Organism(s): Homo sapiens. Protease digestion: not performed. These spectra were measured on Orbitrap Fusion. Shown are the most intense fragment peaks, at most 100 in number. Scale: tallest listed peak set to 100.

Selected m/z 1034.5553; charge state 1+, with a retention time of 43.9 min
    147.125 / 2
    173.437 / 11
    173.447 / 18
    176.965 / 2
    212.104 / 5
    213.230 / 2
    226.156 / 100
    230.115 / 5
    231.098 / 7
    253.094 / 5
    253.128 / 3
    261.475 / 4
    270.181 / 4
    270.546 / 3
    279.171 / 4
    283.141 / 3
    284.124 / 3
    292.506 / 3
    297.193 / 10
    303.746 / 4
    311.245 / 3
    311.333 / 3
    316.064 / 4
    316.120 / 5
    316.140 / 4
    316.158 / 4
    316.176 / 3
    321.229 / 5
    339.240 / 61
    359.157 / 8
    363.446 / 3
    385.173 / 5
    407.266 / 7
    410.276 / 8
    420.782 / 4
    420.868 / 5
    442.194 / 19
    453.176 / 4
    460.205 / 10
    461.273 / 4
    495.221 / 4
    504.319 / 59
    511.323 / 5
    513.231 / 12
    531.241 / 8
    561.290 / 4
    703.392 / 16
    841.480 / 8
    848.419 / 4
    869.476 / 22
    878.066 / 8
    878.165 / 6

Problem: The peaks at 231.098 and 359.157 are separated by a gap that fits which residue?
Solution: With a residue mass of 128.059, glutamine (Q) matches the gap of 128.059.

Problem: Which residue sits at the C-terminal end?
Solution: It is phenylalanine (F).

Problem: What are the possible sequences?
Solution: TEQTAPKIF
Reliability: high
Could also be: none close

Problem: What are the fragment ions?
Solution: y2 at 279.171, y3 at 407.266, y4 at 504.319, b2 at 231.098, b3 at 359.157, b4 at 460.205, b5 at 531.241, b8 at 869.476, b4-H2O at 442.194, b5-H2O at 513.231, a8 at 841.480, int APK at 297.193, int PKI at 339.240, int APKI at 410.276

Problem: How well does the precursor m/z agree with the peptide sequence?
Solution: Against the calculated m/z of 1034.5517, the error is +3.5 ppm.